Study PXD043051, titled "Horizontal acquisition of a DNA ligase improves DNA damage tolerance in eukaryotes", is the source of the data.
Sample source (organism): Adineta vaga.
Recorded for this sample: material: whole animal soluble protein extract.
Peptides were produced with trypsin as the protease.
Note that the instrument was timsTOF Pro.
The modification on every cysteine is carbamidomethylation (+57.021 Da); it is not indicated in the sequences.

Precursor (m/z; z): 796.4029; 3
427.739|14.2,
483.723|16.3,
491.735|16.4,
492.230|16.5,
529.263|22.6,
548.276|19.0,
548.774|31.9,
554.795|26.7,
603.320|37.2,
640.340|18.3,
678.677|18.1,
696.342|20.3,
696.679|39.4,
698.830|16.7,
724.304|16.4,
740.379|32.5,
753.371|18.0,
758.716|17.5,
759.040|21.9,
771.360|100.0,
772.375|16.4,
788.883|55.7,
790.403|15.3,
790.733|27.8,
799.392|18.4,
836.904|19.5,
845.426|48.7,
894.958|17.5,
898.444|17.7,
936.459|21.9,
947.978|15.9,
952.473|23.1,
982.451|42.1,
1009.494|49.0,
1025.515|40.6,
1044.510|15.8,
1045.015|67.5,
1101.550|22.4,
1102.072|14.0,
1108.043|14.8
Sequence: IWGHNDIVAGAS(+27.99)LGDLHSNNLR
Match probability: 30%
Other candidates: none in contention
Observed mass: 2386.187 Da
Fragment annotation:
603.320: y5
740.379: y6 +H
1025.515: y9 +GDL
1044.510: y20++
696.679: y20+++
936.459: b18++
790.403: precursor-H2O+++
790.733: precursor-NH3+++